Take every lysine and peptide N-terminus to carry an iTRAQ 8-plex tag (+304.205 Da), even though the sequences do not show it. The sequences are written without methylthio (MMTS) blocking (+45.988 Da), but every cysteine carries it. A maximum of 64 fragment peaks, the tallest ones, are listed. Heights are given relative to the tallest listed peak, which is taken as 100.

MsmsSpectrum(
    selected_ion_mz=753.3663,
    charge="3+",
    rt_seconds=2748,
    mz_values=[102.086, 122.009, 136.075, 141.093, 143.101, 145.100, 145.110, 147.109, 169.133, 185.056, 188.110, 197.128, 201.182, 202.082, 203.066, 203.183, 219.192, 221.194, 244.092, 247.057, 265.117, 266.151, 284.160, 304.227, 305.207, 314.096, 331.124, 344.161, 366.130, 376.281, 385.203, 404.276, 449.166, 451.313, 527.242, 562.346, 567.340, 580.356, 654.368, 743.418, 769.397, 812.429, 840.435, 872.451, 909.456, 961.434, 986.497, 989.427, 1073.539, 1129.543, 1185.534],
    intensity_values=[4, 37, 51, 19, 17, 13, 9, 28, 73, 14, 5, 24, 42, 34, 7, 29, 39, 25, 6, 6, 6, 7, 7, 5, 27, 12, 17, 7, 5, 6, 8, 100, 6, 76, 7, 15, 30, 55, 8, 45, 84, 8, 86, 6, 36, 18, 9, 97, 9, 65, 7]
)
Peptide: VYSDACPVSNEYEK (99%)
Mods: only the fixed ones
Elemental formula: C84[13C]14H152N22[15N]2O32S2
Theoretical neutral mass: 2257.0856 Da
Explained intensity: 73%
Bonds covered: 12 of 13
Marked peaks:
404.276 b1
989.427 b6
840.435 b5
769.397 b4
451.313 y1
169.133 int PV-CO
1129.543 precursor++
580.356 y2
136.075 imm Y
743.418 y3
202.082 int SN
567.340 b2
305.207 whole tag
197.128 int PV
961.434 a6
331.124 int SNE
562.346 y2-H2O
185.056 int SD-H2O
1073.539 y6
986.497 y5
654.368 b3
527.242 int PVSNE
1185.534 b8
284.160 int PVS
203.066 int SD
244.092 int NE
376.281 a1
872.451 y4

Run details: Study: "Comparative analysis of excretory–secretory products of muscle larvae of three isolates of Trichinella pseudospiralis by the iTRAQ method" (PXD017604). The sample comes from Trichinella pseudospiralis. ES proteins digested enzymatically, labelled with iTRAQ (113/117 USA, 114/118 AUS, 115/119 RUS), pooled and fractionated; LC-MS/MS on Q Exactive. Peptides were produced with trypsin as the protease. Acquired on Q Exactive.